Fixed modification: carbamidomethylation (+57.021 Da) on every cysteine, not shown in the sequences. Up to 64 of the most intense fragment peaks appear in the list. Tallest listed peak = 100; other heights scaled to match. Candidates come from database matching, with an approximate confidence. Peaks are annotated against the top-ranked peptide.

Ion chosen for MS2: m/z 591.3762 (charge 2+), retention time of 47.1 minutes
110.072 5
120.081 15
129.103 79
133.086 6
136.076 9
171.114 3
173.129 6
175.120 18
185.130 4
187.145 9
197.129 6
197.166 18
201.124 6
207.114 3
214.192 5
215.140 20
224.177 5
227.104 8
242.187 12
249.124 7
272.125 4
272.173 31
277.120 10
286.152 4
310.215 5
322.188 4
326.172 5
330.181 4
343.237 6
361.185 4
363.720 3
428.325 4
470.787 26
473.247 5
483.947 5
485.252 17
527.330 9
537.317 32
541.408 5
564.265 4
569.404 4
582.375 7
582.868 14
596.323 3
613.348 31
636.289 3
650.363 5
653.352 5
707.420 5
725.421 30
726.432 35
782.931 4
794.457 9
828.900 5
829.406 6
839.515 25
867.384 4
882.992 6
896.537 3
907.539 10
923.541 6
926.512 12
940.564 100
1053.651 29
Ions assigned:
| m/z | ion |
|---|---|
| 175.120 | y_1 +R |
| 322.188 | y_2 +F |
| 485.252 | y_3 +Y |
| 613.348 | y_4 +K |
| 726.432 | y_5 +L |
| 363.720 | y_5(2+) |
| 839.515 | y_6 +L |
| 940.564 | y_7 +T |
| 470.787 | y_7(2+) |
| 1053.651 | y_8 +I |
| 527.330 | y_8(2+) |
| 242.187 | b_2 +KI |
| 343.237 | b_3 +T |
| 569.404 | b_5 +LL |
| 596.323 | y_4-NH3 |
| 923.541 | y_7-NH3 |
| 224.177 | b_2-H2O |
| 214.192 | a_2 |
| 541.408 | a_5 |
| 582.375 | p-H2O(2+) |
| 582.868 | p-NH3(2+) |
| 187.145 | internal IT-CO |
| 197.129 | internal IT-H2O |
| 215.140 | internal IT |
| 120.081 | imm F |
| 136.076 | imm Y |
Likeliest peptide: KITLLKYFR
Estimated confidence: very high
Theoretical neutral mass: 1180.7332 Da
Precursor mass error: +3.9 ppm
Source protein: Serine/threonine-protein kinase PLK1 (PLK1, P53350)
Protein positions: 475-483
Observed mass: 1180.738 Da

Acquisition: The sample derives from Homo sapiens. The peptides come from proteins digested with trypsin. How were the ions fragmented? By HCD.